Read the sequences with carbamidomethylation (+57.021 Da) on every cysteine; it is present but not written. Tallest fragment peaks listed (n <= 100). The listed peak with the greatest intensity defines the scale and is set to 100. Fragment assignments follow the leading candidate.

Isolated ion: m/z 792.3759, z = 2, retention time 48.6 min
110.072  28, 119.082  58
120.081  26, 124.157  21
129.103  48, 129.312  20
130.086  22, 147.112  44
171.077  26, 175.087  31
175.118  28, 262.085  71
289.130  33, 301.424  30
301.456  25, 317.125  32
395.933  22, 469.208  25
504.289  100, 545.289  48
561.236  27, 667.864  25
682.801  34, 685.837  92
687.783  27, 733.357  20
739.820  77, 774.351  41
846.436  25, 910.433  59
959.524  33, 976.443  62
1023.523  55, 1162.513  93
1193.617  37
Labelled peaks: 147.112 is y1; 504.289 is y4; 910.433 is y7; 1023.523 is y8; 1193.617 is y10; 262.085 is b2; 561.236 is b5; 129.103 is y1-H2O; 130.086 is y1-NH3; 846.436 is y7-CH4SO; 959.524 is y8-CH4SO
Proposed peptide: TCEGLLYNEPLM[Oxidation]K
Confidence: 99%
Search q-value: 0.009
Protein match: UDP-glucuronosyltransferase (ugt1a1, F1QAF6)
Protein positions: 124-136
Organism: Danio rerio
Measured neutral mass: 1582.737 Da

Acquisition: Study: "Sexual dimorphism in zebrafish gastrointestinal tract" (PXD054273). Sampled organism(s): Danio rerio. GI tract homogenized in 1% SDS with sonication; proteins run ~2 cm into 12% SDS-PAGE, in-gel reduction, alkylation and trypsin digestion; peptides extracted with formic acid/acetonitrile; label-free LC-MS/MS on Q Exactive HF. Conditions of this sample: material: gastrointestinal tract. Digested with trypsin. Instrument: Q Exactive HF; fragmentation: HCD.